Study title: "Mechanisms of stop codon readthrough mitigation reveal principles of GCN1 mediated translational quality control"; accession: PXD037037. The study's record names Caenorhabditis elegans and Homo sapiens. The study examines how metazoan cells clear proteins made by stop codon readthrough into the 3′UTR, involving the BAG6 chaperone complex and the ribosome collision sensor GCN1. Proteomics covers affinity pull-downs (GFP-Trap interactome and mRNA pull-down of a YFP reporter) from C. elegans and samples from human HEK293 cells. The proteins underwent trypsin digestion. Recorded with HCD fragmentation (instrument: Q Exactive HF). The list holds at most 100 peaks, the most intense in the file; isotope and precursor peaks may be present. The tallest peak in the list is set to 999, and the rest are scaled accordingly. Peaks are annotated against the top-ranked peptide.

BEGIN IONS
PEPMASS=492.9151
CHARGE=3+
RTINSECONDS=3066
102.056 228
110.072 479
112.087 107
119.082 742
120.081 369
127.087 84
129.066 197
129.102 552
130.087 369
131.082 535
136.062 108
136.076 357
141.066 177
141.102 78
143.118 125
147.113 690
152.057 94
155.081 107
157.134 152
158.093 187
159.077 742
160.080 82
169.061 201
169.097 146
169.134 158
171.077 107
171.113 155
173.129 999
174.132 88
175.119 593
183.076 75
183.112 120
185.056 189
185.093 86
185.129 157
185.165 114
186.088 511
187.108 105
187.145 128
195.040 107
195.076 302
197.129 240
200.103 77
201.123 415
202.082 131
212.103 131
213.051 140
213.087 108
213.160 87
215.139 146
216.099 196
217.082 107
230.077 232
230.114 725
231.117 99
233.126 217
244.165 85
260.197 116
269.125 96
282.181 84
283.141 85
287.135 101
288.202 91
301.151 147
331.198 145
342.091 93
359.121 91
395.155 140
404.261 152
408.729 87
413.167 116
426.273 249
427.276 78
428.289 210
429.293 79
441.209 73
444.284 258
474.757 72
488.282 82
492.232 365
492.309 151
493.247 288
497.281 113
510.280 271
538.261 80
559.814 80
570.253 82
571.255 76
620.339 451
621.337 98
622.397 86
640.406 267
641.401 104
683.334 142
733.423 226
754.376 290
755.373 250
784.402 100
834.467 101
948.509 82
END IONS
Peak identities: 102.056 = imm E | 112.087 = imm R-NH3 | 129.102 = y_1-H2O | 130.087 = y_1-NH3 | 147.113 = y_1 | 202.082 = a_2 | 213.051 = b_2-NH3 | 230.077 = b_2 | 342.091 = b_3-NH3 | 359.121 = b_3 | 404.261 = y_3 | 408.729 = y_7-H2O^2+ | 474.757 = y_8^2+ | 510.280 = y_9^2+ | 559.814 = y_10^2+ | 620.339 = y_5 | 621.337 = y_5 isotope | 733.423 = y_6 | 834.467 = y_7 | 948.509 = y_8
Proposed sequence: DNEVANTLSETRK, 99%
PTMs: none
Chemical formula: C59H101N19O25
Theoretical neutral mass: 1475.7216 Da
Error: +1.3 ppm
Cleavages seen: 9 of 12
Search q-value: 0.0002
From protein: Chondroitin sulfate proteoglycan 4 (cpg-24, Q8WSN8)
Measured neutral mass: 1475.723 Da
Residues the ladder does not order: D1-N2, S9-E10, T11-R12